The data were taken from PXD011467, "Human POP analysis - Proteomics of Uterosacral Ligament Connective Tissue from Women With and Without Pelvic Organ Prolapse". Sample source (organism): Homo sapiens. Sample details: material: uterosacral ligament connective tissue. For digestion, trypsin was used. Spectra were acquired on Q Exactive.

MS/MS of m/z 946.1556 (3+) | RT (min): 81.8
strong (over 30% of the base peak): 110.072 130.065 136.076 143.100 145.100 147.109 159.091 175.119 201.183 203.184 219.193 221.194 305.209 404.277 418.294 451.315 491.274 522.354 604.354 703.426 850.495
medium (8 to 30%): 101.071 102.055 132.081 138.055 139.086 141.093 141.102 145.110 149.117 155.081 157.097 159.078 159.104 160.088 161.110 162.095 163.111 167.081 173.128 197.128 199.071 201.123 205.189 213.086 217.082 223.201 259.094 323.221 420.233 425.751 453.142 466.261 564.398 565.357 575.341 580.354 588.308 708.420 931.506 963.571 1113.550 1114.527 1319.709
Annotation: 159.091 W immonium | 305.209 tag ion | 451.315 y1+ | 491.274 b2+ | 565.357 y2+ | 604.354 b3+ | 703.426 b4+ | 850.495 b5+ | 963.571 b6+ | 1113.550 y7+ | 1319.709 b10-H2O+
Peptide: [iTRAQ8plex]-ADIVFLTDASWSIGDDNFNK[iTRAQ8plex], high, 90%
Modifications: an iTRAQ 8-plex tag on the N-terminus and an iTRAQ 8-plex tag on K20
Molecular formula: C114[13C]14H194N30[15N]2O40
Precursor error: -3.2 ppm
Matched intensity: 27%
Backbone bonds with an ion: 8 of 19
Organism: Homo sapiens